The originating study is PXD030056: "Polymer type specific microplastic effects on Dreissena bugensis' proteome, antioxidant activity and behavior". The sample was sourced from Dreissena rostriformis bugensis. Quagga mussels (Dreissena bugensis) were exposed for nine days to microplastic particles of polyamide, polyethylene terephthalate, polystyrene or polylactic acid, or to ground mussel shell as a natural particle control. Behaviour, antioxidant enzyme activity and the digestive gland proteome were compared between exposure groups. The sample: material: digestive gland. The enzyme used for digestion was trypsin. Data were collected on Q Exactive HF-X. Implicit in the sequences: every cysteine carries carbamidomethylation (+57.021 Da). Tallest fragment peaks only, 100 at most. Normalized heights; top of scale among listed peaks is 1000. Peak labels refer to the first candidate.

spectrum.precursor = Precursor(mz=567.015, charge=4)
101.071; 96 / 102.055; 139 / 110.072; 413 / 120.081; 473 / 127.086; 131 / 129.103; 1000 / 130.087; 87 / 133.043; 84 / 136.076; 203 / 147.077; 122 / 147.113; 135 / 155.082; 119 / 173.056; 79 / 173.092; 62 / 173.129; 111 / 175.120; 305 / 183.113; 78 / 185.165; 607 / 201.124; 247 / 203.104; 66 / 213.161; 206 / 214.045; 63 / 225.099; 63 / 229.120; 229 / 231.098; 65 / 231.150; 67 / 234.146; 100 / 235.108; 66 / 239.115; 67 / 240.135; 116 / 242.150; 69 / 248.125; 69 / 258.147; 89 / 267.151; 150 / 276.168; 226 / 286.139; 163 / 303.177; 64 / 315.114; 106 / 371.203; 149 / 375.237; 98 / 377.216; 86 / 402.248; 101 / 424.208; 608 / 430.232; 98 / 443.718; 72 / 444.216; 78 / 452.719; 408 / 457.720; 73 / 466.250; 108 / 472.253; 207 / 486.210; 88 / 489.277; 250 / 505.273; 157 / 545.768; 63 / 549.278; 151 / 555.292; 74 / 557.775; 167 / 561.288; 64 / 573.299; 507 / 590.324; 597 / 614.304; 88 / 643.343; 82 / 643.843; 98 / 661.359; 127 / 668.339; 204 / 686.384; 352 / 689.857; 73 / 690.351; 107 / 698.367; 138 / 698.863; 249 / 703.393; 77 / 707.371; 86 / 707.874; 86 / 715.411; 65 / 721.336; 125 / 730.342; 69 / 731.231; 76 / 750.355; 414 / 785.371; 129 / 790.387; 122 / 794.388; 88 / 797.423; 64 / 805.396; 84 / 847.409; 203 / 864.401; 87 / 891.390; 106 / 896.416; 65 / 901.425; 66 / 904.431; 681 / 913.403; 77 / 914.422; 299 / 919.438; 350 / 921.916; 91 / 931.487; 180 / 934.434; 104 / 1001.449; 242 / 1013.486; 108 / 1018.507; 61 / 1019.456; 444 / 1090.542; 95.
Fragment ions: 175.120 -> y1 | 377.216 -> y3 | 505.273 -> y4 | 668.339 -> y5 | 805.396 -> y6 | 934.434 -> y7 | 1090.542 -> y9 | 545.768 -> y9++ | 614.304 -> y10++ | 785.371 -> y14++ | 864.401 -> y16++ | 921.916 -> y17++ | 276.168 -> b2 | 913.403 -> y17-NH3++ | 101.071 -> Q immonium | 102.055 -> E immonium | 110.072 -> H immonium | 120.081 -> F immonium | 136.076 -> Y immonium
Call: KFFDGTGGNNHGVEHYQTTR (confidence 0.99)
Chemical formula: C98H141N31O32
Monoisotopic mass: 2264.0359 Da
Matched intensity: 18%
Protein match: ubiquitinyl hydrolase 1 (DPMN_125927, A0A9D4GZ72)
Precursor neutral mass: 2264.031 Da
Stretches of unproven order: K1-F2, G5-T6, G7-N10, G12-V13